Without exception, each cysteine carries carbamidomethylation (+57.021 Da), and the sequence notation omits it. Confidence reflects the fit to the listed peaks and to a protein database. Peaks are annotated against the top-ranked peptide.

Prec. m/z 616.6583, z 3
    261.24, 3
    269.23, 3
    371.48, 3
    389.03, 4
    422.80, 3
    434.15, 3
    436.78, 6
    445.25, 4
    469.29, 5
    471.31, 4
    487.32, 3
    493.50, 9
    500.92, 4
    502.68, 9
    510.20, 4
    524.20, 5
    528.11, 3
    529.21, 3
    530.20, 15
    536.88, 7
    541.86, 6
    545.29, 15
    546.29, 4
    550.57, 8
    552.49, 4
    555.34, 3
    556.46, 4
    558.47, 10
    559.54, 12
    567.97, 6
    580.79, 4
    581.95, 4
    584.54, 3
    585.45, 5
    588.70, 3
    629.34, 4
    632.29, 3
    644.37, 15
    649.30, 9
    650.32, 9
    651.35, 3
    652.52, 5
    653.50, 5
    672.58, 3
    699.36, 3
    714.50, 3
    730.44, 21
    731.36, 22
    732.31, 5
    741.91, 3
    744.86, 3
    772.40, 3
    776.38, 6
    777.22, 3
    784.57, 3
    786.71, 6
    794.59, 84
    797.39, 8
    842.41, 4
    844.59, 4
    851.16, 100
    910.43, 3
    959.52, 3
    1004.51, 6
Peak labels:
261.24	y2 +IE
545.29	y4 +RQ
644.37	y5 +V
731.36	y6 +S
959.52	y8 +DL
536.88	y9^2 +L
629.34	b6
776.38	b7 +F
445.25	b8^2 +L
1004.51	b9 +D
502.68	b9^2
559.54	b10^2 +L
794.59	b14^2
530.20	b14^3
851.16	b15^2 +I
524.20	b5-H2O
550.57	b10-H2O^2
730.44	b13^2 or y13-H2O^2
546.29	y4 iso1
732.31	y6 iso1
777.22	b7 iso1
Best hit: VRDGNSFLDLSVRQIE
Certainty: almost certain
Modified residues: none; Theoretical neutral mass: 1846.9537 Da; Mass error: -0.4 ppm; Bond coverage: 9 of 15; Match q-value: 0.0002; Protein: Probable UTP--glucose-1-phosphate uridylyltransferase (fyu1, P78811); Protein positions: 134-149; Taxon: Schizosaccharomyces pombe

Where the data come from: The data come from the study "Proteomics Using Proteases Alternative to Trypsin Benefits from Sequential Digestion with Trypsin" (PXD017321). The sample originates from Schizosaccharomyces pombe OY26. Instrument = LTQ Orbitrap Elite; fragmentation = CID. Fragment tolerance: 0.5 m/z.